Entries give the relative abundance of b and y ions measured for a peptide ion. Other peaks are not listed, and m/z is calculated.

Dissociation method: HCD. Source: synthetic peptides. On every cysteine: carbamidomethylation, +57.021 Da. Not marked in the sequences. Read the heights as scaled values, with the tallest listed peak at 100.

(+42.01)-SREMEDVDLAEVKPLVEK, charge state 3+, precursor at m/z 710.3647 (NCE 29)
147.113,21 (y1)
276.155,6 (y2)
406.766,7 (y7²⁺)
445.190,5 (b7²⁺)
502.703,5 (b8²⁺)
506.806,17 (y9²⁺)
546.234,4 (b4)
559.245,19 (b9²⁺)
563.348,22 (y10²⁺)
585.361,40 (y5)
594.764,14 (b10²⁺)
620.861,4 (y11²⁺)
675.277,6 (b5)
713.456,29 (y6)
790.304,36 (b6)
812.524,23 (y7)
889.372,5 (b7)
927.469,5 (b16²⁺)
941.567,28 (y8)
991.991,7 (b17²⁺)
1004.399,100 (b8)
1012.604,32 (y9)
1117.483,24 (b9)
1125.688,8 (y10)
1188.520,21 (b10)
1240.715,5 (y11)
1317.563,28 (b11)
1416.631,19 (b12)

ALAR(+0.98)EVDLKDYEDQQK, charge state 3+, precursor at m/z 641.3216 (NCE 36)
147.113,18 (y1)
185.128,100 (b2)
256.166,15 (b3)
275.171,17 (y2)
324.153,2 (y5²⁺)
403.230,17 (y3)
499.287,4 (b9²⁺)
518.257,26 (y4)
527.246,19 (y8²⁺)
583.788,23 (y9²⁺)
641.302,16 (y10²⁺)
647.299,19 (y5)
690.836,19 (y11²⁺)
755.357,30 (y12²⁺)
810.363,37 (y6)
869.418,3 (y14²⁺)
925.390,75 (y7)
1053.485,37 (y8)
1166.569,17 (y9)
1281.596,22 (y10)
1380.664,7 (y11)
1509.707,4 (y12)

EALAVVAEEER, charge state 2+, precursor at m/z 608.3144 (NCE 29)
175.119,4 (y1)
201.087,27 (b2)
314.171,24 (b3)
385.208,21 (b4)
484.277,13 (b5)
562.247,10 (y4)
633.284,52 (y5)
732.352,100 (y6)
831.421,61 (y7)
902.458,53 (y8)
1015.542,15 (y9)

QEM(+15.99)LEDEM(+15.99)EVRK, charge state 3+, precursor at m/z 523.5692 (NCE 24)
258.108,3 (b2)
303.214,1 (y2)
339.684,4 (y5²⁺)
402.282,2 (y3)
404.205,11 (y6²⁺)
461.719,19 (y7²⁺)
518.228,100 (b4)
526.240,46 (y8²⁺)
531.325,3 (y4)
582.782,40 (y9²⁺)
656.300,20 (y10²⁺)
678.360,1 (y5)
720.821,5 (y11²⁺)

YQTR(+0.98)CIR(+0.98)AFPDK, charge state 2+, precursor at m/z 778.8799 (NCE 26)
147.113,9 (y1)
262.140,3 (y2)
292.129,71 (b2)
359.193,100 (y3)
393.177,12 (b3)
506.261,31 (y4)
577.298,34 (y5)
633.319,9 (y10²⁺)
697.348,2 (y11²⁺)
734.383,19 (y6)
847.467,12 (y7)
1007.498,40 (y8)
1164.583,13 (y9)
1198.567,7 (b9)
1265.631,43 (y10)

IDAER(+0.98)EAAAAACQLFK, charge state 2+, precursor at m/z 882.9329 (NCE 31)
147.113,11 (y1)
229.118,37 (b2)
294.181,23 (y2)
300.155,39 (b3)
407.265,15 (y3)
429.198,30 (b4)
500.241,6 (b10²⁺)
535.324,14 (y4)
586.283,4 (b5)
695.354,34 (y5)
715.326,3 (b6)
766.392,52 (y6)
786.363,4 (b7)
837.429,76 (y7)
857.400,4 (b8)
908.466,100 (y8)
928.437,3 (b9)
979.503,87 (y9)
999.474,2 (b10)
1050.540,89 (y10)
1179.583,89 (y11)
1336.668,7 (y12)
1465.710,1 (y13)

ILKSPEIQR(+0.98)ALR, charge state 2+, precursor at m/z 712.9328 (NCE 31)
175.119,13 (y1)
227.175,22 (b2)
288.203,15 (y2)
355.270,16 (b3)
359.240,4 (y3)
442.302,57 (b4)
492.285,18 (y8²⁺)
516.325,5 (y4)
535.801,7 (y9²⁺)
569.335,2 (b10²⁺)
599.849,57 (y10²⁺)
644.384,8 (y5)
656.391,12 (y11²⁺)
757.468,8 (y6)
886.510,4 (y7)
983.563,100 (y8)
1070.595,80 (y9)
1198.690,20 (y10)

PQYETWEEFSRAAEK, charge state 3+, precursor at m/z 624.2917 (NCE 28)
147.113,8 (y1)
226.119,33 (b2)
276.155,3 (y2)
389.182,6 (b3)
404.719,4 (y7²⁺)
469.241,6 (y8²⁺)
518.225,5 (b4)
533.762,4 (y9²⁺)
574.331,2 (y5)
619.272,8 (b5)
626.801,8 (y10²⁺)
661.363,6 (y6)
677.325,16 (y11²⁺)
727.323,2 (b11²⁺)
741.847,18 (y12²⁺)
762.841,3 (b12²⁺)
798.360,3 (b13²⁺)
805.352,6 (b6)
808.431,9 (y7)
823.378,100 (y13²⁺)
862.881,5 (b14²⁺)
887.408,34 (y14²⁺)
934.394,2 (b7)
937.474,9 (y8)
1063.437,2 (b8)
1066.516,8 (y9)
1252.596,3 (y10)
1353.643,3 (y11)
1482.686,2 (y12)

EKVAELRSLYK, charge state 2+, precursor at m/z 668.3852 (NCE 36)
147.113,23 (y1)
258.145,20 (b2)
310.176,21 (y2)
357.213,35 (b3)
423.260,1 (y3)
428.250,4 (b4)
490.282,4 (y8²⁺)
510.292,6 (y4)
539.816,9 (y9²⁺)
557.293,1 (b5)
595.332,4 (b10²⁺)
603.864,12 (y10²⁺)
666.393,8 (y5)
670.377,2 (b6)
779.477,34 (y6)
826.478,2 (b7)
908.520,25 (y7)
913.510,2 (b8)
979.557,100 (y8)
1026.594,11 (b9)
1078.625,95 (y9)
1189.658,13 (b10)